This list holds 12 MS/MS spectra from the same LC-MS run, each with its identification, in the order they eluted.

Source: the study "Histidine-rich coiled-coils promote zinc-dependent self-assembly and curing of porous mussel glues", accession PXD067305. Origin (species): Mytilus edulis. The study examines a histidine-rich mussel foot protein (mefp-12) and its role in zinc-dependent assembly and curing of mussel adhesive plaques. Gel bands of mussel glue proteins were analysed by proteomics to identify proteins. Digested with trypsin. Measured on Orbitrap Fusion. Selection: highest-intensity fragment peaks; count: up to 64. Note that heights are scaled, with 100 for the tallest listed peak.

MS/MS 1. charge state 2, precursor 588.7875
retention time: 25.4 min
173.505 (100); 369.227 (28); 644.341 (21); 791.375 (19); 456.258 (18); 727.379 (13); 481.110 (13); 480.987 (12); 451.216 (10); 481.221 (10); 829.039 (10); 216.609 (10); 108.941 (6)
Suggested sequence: SGIQM(+15.99)STSPPR (prob. 90%)
Error: -0.0 ppm
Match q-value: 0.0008
Peaks accounted for: y3 at 369.227, y8-H2O^2+ at 451.216, y4 at 456.258, y6 at 644.341, y7-CH4SO at 727.379, y7 at 791.375

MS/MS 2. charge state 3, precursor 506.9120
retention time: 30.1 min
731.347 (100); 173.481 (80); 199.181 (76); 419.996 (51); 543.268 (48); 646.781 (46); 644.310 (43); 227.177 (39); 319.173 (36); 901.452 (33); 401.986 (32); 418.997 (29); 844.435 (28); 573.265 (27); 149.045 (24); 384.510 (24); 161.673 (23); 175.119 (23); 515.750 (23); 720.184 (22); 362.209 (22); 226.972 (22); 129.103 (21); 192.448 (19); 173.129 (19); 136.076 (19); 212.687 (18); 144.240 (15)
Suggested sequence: LLM(+15.99)DEGLSTSHGSR (prob. 99%)
Error: -0.2 ppm
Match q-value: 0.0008
Peaks accounted for: y1 at 175.119, a2 at 199.181, b2 at 227.177, y3 at 319.173, y10^2+ at 515.750, y5 at 543.268, y11^2+ at 573.265, y6 at 644.310, y12^2+ at 646.781, y7 at 731.347, y8 at 844.435, y9 at 901.452

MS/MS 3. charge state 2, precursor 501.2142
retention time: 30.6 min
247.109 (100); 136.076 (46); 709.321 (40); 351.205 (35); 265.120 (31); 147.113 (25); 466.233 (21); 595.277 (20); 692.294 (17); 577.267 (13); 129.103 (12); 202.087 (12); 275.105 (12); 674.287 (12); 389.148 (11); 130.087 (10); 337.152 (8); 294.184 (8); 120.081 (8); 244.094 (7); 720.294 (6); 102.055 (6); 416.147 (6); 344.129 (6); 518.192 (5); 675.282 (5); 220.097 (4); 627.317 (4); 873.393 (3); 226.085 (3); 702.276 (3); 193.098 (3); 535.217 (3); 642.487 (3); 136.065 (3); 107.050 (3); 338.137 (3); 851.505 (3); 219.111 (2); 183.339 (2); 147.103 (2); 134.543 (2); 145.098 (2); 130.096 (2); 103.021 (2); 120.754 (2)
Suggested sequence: EYNEDGFK (prob. 99%)
Error: +0.1 ppm
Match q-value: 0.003
Peaks accounted for: a1 at 102.055, imm. F at 120.081, y1-H2O at 129.103, y1-NH3 at 130.087, imm. Y at 136.076, y1 at 147.113, int NE-H2O at 226.085, int NE at 244.094, a2 at 265.120, b2-H2O at 275.105, y2 at 294.184, y3 at 351.205, b3-H2O at 389.148, int NEDG at 416.147, y4 at 466.233, b4-H2O at 518.192, y5-H2O at 577.267, y5 at 595.277, y6-NH3 at 692.294, y6 at 709.321

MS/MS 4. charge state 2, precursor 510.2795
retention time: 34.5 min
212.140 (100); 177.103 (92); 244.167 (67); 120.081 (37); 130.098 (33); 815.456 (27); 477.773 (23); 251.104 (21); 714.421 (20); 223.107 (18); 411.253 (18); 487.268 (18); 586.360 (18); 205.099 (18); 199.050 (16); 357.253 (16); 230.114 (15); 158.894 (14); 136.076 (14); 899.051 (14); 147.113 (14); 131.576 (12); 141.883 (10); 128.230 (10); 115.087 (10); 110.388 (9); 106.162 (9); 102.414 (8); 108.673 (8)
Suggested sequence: GFTQTQLPK (prob. 99%)
Error: -0.3 ppm
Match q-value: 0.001
Peaks accounted for: imm. F at 120.081, y1 at 147.113, a2 at 177.103, b2 at 205.099, int TQ at 230.114, y2 at 244.167, y3 at 357.253, y5 at 586.360, y6 at 714.421, y7 at 815.456

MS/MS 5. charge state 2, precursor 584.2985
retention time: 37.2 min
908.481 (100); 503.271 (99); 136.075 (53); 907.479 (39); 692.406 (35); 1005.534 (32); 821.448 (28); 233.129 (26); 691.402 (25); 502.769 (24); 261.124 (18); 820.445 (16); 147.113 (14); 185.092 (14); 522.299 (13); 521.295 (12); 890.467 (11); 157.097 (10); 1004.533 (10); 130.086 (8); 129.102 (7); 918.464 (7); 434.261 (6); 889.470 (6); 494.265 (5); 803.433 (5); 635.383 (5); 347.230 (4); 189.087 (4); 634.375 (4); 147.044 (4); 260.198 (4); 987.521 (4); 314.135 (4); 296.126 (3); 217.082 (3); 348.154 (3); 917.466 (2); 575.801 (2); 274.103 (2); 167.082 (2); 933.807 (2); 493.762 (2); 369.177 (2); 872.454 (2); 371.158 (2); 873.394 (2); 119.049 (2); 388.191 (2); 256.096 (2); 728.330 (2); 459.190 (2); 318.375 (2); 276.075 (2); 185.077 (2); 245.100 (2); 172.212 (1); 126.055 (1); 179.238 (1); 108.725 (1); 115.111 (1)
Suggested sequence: YPSEGLSSSLK (prob. 99%)
Error: +0.5 ppm
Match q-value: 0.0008
Peaks accounted for: y1-H2O at 129.102, y1-NH3 at 130.086, imm. Y at 136.075, y1 at 147.113, a2 at 233.129, y2 at 260.198, b2 at 261.124, int SEG at 274.103, int PSE-H2O at 296.126, int PSE at 314.135, y3 at 347.230, b3 at 348.154, int PSEG at 371.158, y4 at 434.261, b4-H2O at 459.190, y10-H2O^2+ at 493.762, y10^2+ at 502.769, y5 at 521.295, y6 at 634.375, y7 at 691.402, y8 at 820.445, y9-H2O at 889.470, y9 at 907.479, y10 at 1004.533

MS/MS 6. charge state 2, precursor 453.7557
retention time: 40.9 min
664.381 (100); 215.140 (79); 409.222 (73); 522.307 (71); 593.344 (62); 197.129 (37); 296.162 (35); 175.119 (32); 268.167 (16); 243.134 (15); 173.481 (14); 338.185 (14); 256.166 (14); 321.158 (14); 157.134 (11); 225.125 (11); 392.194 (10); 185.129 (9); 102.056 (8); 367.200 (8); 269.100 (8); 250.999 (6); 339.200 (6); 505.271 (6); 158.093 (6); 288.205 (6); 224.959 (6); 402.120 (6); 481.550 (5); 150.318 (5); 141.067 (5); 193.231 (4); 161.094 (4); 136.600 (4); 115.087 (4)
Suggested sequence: ELAALAYR (prob. 99%)
Error: -0.2 ppm
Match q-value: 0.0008
Peaks accounted for: a1 at 102.056, int LA-CO at 157.134, y1-NH3 at 158.093, y1 at 175.119, int LA at 185.129, a2 at 215.140, b2-H2O at 225.125, b2 at 243.134, int LAA at 256.166, b3-H2O at 296.162, y2-NH3 at 321.158, y2 at 338.185, b4-H2O at 367.200, y3-NH3 at 392.194, y3 at 409.222, y4 at 522.307, y5 at 593.344, y6 at 664.381

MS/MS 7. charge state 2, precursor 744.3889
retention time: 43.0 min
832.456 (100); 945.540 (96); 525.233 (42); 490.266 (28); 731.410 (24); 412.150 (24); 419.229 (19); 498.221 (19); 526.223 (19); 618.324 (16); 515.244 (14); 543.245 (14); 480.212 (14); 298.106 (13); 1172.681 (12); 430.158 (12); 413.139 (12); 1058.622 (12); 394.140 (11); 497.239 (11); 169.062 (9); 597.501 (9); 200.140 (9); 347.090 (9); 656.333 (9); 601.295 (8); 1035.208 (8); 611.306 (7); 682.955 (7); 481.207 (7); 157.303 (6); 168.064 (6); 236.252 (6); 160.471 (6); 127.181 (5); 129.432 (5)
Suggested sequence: EGENIITLQAGTNK (prob. 99%)
Error: +0.3 ppm
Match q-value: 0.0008
Peaks accounted for: b2-H2O at 169.062, b3-H2O at 298.106, b4-H2O at 412.150, b4-NH3 at 413.139, y4 at 419.229, b4 at 430.158, y5 at 490.266, b5-H2O at 525.233, b5-NH3 at 526.223, b5 at 543.245, y6-NH3 at 601.295, y6 at 618.324, b6 at 656.333, y7 at 731.410, y8 at 832.456, y9 at 945.540, y10 at 1058.622, y11 at 1172.681

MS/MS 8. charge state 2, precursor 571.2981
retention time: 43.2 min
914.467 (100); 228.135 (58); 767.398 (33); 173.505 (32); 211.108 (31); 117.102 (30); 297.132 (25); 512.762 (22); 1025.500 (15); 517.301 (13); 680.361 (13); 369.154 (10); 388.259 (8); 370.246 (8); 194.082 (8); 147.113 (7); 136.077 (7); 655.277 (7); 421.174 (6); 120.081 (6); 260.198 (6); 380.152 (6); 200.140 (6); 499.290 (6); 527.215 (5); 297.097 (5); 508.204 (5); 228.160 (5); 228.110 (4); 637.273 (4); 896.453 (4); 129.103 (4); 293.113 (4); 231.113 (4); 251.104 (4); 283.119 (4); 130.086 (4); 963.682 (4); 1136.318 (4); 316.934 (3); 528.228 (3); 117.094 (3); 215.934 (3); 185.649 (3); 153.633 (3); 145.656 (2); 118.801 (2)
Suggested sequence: VQFSYEQLK (prob. 99%)
Error: +0.1 ppm
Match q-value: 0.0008
Peaks accounted for: imm. F at 120.081, y1-H2O at 129.103, y1-NH3 at 130.086, imm. Y at 136.077, y1 at 147.113, a2 at 200.140, b2-NH3 at 211.108, b2 at 228.135, int SY at 251.104, y2 at 260.198, int YE at 293.113, y3-H2O at 370.246, y3 at 388.259, int YEQ at 421.174, y4-H2O at 499.290, int SYEQ at 508.204, y8-H2O^2+ at 512.762, y4 at 517.301, int FSYE at 527.215, y5 at 680.361, y6 at 767.398, y7-H2O at 896.453, y7 at 914.467, y8-NH3 at 1025.500

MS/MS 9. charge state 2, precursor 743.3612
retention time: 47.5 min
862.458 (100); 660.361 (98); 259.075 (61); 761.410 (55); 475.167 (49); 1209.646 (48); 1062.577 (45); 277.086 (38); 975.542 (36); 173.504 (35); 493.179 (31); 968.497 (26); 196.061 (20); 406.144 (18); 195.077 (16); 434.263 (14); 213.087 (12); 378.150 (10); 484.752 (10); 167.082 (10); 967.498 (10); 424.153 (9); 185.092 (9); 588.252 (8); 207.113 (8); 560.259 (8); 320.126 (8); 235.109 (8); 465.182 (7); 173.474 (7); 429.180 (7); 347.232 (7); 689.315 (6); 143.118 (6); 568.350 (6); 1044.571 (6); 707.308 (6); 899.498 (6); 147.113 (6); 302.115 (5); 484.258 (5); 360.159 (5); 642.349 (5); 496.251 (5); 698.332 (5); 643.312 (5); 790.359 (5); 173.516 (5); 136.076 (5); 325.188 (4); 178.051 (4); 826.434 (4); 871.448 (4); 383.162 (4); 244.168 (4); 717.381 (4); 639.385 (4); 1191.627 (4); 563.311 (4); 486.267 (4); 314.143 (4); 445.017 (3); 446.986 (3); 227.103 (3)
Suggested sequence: EM(+15.99)FSLTTPESSLK (prob. 99%)
Error: +0.7 ppm
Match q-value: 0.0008
Peaks accounted for: y1 at 147.113, int FS-CO at 207.113, b2-CH4SO at 213.087, int PE at 227.103, int FS at 235.109, b2-H2O at 259.075, b2 at 277.086, y3 at 347.232, b3-CH4SO at 360.159, b3-H2O at 406.144, b3 at 424.153, y4 at 434.263, b4-H2O at 493.179, y5 at 563.311, y6-H2O at 642.349, y6 at 660.361, b6-H2O at 707.308, y7 at 761.410, y8 at 862.458, y9 at 975.542, y10-H2O at 1044.571, y10 at 1062.577, y11-H2O at 1191.627, y11 at 1209.646

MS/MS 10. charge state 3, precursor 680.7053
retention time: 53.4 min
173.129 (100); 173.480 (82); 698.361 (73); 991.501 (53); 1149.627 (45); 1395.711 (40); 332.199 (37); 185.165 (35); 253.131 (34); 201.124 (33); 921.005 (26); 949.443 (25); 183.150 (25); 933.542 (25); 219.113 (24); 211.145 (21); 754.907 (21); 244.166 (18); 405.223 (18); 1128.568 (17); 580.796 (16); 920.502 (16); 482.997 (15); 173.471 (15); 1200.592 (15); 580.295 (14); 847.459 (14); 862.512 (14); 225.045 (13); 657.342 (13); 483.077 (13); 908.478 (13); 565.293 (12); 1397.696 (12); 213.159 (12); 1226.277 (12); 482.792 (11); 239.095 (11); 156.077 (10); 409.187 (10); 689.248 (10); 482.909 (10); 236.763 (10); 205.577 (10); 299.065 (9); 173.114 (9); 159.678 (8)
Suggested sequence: TVFALLPVAHPEESTLSTK (prob. 90%)
Error: +0.1 ppm
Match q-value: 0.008
Peaks accounted for: a2 at 173.129, b2 at 201.124, int FAL at 332.199, y13^2+ at 698.361, y14^2+ at 754.907, y17^2+ at 920.502, y17^2+ M+1 at 921.005, y9 at 991.501, y10 at 1128.568, y13 at 1395.711

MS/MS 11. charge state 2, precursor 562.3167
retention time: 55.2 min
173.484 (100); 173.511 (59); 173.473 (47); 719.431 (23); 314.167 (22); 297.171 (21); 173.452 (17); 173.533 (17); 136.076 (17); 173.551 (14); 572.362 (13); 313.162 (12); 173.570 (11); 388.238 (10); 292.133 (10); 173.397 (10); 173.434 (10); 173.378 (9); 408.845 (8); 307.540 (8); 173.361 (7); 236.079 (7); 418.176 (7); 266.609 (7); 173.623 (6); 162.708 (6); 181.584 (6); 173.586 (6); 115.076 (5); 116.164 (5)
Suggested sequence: GAYIFAIGVGR (prob. 90%)
Error: +0.2 ppm
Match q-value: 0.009
Peaks accounted for: imm. Y at 136.076, b3 at 292.133, y4 at 388.238, y6 at 572.362, y7 at 719.431

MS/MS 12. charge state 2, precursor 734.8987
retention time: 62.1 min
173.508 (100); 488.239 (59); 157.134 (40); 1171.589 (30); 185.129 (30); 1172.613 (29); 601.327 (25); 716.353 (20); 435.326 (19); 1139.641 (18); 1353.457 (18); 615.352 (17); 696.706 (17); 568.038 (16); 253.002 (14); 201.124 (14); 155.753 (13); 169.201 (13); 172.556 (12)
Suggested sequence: ALLDLNIDLPEDK (prob. 90%)
Error: +0.5 ppm
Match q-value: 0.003
Peaks accounted for: a2 at 157.134, b2 at 185.129, y4 at 488.239, y5 at 601.327, y6 at 716.353, y10 at 1171.589